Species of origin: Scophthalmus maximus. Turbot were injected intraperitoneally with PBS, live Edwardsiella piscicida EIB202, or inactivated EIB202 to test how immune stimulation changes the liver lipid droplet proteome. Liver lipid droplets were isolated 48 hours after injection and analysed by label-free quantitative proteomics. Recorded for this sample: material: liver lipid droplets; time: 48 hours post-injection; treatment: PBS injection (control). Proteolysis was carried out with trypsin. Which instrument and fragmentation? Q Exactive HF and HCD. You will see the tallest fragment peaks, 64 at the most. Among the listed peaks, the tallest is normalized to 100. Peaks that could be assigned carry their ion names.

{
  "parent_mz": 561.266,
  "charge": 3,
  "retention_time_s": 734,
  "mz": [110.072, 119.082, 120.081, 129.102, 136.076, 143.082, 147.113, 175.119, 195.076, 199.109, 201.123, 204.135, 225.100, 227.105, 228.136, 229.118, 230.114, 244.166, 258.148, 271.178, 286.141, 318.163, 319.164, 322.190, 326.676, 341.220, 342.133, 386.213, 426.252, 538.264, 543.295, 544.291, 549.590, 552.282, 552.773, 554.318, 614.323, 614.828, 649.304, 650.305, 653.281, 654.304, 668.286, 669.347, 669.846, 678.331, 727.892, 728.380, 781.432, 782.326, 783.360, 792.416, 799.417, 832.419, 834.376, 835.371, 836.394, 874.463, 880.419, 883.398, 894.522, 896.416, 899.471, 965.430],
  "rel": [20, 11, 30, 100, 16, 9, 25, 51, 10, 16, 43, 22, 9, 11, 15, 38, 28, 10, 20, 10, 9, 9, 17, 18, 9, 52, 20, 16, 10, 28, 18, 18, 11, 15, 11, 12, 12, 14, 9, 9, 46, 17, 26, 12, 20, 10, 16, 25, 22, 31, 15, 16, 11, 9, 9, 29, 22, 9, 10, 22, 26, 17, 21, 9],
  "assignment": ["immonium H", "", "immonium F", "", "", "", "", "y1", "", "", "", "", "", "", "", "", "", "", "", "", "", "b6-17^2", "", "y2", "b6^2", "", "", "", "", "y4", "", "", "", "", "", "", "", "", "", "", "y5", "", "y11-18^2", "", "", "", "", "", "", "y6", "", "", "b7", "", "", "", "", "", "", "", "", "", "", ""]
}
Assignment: KLSHEGFTEDSEFR
Probability: 0.99
Alternative assignments: nothing close
Modified residues: none
Theoretical neutral mass: 1680.7744 Da
Intensity explained: 22%
Backbone bonds with an ion: 7 of 13
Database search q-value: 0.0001
Order not shown by the fragments: K1-G6, S11-E12